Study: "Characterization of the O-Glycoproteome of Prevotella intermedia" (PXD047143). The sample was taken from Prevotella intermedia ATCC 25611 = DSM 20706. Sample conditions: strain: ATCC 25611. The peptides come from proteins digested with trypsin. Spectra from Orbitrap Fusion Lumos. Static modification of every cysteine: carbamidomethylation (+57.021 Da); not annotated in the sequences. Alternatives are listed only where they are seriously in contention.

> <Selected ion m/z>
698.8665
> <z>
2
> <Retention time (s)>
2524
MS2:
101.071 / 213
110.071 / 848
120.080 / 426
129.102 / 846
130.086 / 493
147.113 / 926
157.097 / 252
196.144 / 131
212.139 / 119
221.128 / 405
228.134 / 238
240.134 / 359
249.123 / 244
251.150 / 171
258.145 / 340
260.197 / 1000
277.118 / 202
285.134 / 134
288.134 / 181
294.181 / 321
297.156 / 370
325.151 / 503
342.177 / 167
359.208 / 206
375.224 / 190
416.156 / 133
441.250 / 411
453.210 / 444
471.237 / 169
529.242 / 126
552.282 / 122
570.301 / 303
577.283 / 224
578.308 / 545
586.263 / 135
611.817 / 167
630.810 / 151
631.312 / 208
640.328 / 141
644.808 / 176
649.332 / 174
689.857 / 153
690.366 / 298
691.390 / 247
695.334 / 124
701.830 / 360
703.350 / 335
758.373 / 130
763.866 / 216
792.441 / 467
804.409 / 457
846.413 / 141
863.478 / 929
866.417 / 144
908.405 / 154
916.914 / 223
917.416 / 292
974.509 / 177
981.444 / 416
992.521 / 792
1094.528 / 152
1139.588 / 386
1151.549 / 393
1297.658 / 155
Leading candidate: VGTFEATIHFFK, secure
Elemental formula: C68H97N15O17; Calculated mass: 1395.7187 Da; Precursor mass error: -0.2 ppm; Explained intensity: 56%; From protein: Large ribosomal subunit protein bL9 (rplI, A0A2D3LKJ2); Location: 122-133; Observed mass: 1395.718 Da; Residues the ladder does not order: none
Fragment ions:
863.48 y7
147.11 y1
110.07 H immonium
129.10 a2
992.52 y8
578.31 y4
130.09 y1-NH3
792.44 y6
120.08 F immonium
441.25 y3
221.13 int(TF-CO)
1139.59 y9
240.13 b3-H2O
258.15 b3
294.18 y2
570.30 y9²⁺
157.10 b2
691.39 y5
249.12 int(TF)
277.12 int(FE)
974.51 y8-H2O
649.33 y11²⁺
251.15 int(IH)
611.82 y10-H2O²⁺
1297.66 y11
689.86 prec-H2O²⁺
640.33 y11-H2O²⁺
285.13 int(HF)
552.28 b10²⁺